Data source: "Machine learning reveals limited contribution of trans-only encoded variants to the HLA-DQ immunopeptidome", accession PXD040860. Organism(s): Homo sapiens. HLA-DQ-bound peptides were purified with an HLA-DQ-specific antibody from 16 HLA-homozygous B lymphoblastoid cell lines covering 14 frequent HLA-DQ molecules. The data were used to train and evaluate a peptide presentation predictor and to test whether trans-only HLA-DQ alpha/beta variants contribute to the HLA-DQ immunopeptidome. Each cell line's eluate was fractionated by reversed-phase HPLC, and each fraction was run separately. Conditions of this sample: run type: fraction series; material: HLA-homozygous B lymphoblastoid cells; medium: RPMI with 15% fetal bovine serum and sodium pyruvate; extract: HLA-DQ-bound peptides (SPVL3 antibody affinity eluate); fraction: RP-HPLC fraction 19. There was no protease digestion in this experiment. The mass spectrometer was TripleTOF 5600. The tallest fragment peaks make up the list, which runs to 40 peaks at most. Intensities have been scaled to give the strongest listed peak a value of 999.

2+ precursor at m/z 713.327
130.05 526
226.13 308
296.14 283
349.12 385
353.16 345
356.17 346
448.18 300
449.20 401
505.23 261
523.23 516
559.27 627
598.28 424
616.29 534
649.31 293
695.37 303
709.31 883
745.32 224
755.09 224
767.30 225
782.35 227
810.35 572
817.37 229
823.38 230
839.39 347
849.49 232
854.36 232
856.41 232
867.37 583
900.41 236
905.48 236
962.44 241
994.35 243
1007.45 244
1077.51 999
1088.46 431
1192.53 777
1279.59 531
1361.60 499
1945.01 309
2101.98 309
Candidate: GPSSHGWTGPLDSQ
Confidence: secure, 99%
Mods: none; Intensity explained: 45%; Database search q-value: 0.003; Source protein: Proline-rich transmembrane protein 3 (PRRT3, Q5FWE3); Organism: Homo sapiens; Measured neutral mass: 1424.639 Da
Assigned peaks: 559.27: y(5) | 616.29: y(6) | 523.23: b(6) | 709.31: b(7) | 810.35: b(8) | 867.37: b(9) | 1077.51: b(11) | 1192.53: b(12) | 1279.59: b(13) | 130.05: y(1)-NH3 | 598.28: y(6)-H2O